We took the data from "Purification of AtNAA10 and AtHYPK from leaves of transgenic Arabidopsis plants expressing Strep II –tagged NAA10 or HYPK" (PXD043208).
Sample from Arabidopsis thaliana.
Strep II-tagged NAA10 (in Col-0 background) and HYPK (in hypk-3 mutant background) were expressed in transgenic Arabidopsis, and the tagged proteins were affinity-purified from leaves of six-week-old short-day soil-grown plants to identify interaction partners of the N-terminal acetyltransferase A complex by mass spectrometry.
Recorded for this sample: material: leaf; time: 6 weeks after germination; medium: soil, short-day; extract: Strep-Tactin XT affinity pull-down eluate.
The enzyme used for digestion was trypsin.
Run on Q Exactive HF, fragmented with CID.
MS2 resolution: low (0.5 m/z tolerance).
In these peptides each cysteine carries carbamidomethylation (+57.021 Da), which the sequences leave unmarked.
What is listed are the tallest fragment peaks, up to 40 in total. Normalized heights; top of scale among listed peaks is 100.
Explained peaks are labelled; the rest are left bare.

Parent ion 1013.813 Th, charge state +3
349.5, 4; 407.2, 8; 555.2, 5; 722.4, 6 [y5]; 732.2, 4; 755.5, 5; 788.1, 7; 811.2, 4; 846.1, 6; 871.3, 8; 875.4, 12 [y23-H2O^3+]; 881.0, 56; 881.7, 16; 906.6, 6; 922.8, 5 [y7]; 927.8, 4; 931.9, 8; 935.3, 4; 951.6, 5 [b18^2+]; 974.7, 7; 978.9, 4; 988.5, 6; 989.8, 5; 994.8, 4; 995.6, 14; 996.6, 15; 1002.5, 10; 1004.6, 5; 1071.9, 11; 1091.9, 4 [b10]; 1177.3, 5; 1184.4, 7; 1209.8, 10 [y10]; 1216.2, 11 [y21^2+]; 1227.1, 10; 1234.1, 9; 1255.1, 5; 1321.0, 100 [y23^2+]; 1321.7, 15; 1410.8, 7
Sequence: ELGVPIVMHDYLTGGFTAN(deam)TSLSHYCR [about even, 50%]
Observed mass: 3038.417 Da